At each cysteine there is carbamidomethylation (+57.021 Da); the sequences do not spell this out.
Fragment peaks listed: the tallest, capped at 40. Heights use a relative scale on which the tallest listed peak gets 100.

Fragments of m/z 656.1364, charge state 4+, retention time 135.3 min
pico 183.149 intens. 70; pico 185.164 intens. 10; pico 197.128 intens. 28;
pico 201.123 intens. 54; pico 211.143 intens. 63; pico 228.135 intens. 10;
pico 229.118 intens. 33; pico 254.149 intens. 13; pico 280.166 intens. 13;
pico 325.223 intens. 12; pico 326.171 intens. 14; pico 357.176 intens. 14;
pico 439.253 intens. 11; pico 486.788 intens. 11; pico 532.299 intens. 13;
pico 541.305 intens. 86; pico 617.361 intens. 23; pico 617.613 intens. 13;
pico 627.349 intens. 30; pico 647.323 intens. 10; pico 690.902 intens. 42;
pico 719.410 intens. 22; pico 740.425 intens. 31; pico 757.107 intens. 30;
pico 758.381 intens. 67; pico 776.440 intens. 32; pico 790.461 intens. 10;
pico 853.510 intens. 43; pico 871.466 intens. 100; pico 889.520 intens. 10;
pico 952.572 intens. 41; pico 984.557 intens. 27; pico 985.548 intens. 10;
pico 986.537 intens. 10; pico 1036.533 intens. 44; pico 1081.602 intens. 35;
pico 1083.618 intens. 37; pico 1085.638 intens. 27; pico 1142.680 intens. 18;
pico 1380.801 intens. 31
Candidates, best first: {"VGPVLAINHGIGIPSLMVILHETLK": 0.90}
Modifications: none; Chemical formula: C121H205N31O31S; Theoretical neutral mass: 2620.5138 Da; Mass error: +1.0 ppm; Explained intensity: 28%; Bonds covered: 10 of 24; Protein match: Nucleoside phosphorylase domain-containing protein (NEMVEDRAFT_v1g241497, A7RY71); Residues: 86-110; Taxon: Nematostella vectensis
Ion assignments:
pico 183.149 intens. 70 <?>; pico 185.164 intens. 10 <?>; pico 197.128 intens. 28 <?>;
pico 201.123 intens. 54 <?>; pico 211.143 intens. 63 <?>; pico 228.135 intens. 10 <int. GIG>;
pico 229.118 intens. 33 <?>; pico 254.149 intens. 13 <b3>; pico 280.166 intens. 13 <?>;
pico 325.223 intens. 12 <?>; pico 326.171 intens. 14 <?>; pico 357.176 intens. 14 <?>;
pico 439.253 intens. 11 <?>; pico 486.788 intens. 11 <?>; pico 532.299 intens. 13 <?>;
pico 541.305 intens. 86 <?>; pico 617.361 intens. 23 <?>; pico 617.613 intens. 13 <?>;
pico 627.349 intens. 30 <y5>; pico 647.323 intens. 10 <?>; pico 690.902 intens. 42 <y12(2+)>;
pico 719.410 intens. 22 <y20(3+)>; pico 740.425 intens. 31 <y6>; pico 757.107 intens. 30 <y21(3+)>;
pico 758.381 intens. 67 <?>; pico 776.440 intens. 32 <?>; pico 790.461 intens. 10 <?>;
pico 853.510 intens. 43 <y7>; pico 871.466 intens. 100 <?>; pico 889.520 intens. 10 <?>;
pico 952.572 intens. 41 <y8>; pico 984.557 intens. 27 <?>; pico 985.548 intens. 10 <?>;
pico 986.537 intens. 10 <y18(2+)>; pico 1036.533 intens. 44 <?>; pico 1081.602 intens. 35 <?>;
pico 1083.618 intens. 37 <y9>; pico 1085.638 intens. 27 <?>; pico 1142.680 intens. 18 <?>;
pico 1380.801 intens. 31 <y12>
Likely interfering peptide: DLPLLTSTFFR, 2+, precursor 655.36. Ions: b2 229.118, b3 326.171, b4 439.253, y6 758.381, y7 871.466, y9 1081.602

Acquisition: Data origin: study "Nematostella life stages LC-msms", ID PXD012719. The material is from Nematostella vectensis. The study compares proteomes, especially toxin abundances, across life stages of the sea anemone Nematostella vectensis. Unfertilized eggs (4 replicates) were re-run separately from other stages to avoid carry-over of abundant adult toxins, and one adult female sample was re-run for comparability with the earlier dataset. The proteins had been digested by trypsin. Instrument: Q Exactive, HCD.